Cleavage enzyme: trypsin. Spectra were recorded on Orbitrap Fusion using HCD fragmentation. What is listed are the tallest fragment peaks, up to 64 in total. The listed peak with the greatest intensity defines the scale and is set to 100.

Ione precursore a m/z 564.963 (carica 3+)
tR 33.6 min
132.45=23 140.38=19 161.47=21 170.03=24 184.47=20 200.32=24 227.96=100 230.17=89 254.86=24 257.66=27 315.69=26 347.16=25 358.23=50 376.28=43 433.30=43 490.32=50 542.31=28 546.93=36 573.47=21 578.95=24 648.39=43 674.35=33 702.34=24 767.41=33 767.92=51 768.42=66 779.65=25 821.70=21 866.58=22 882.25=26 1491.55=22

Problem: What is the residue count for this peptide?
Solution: 13 residues in total.

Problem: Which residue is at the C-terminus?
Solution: Lysine (K)

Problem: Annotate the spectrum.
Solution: 376.28 y1, 433.30 y2, 490.32 y3, 648.39 y5, 358.23 b2, 542.31 b4, 702.34 b5, 315.69 y5-H2O++, 674.35 a5, 230.17 tag ion

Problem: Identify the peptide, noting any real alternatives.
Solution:
- [TMT6plex]-AGPSC[Carbamidomethyl]SQQGTGGK[TMT6plex] [99%]

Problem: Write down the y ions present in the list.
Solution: y1, y2, y3 and y5.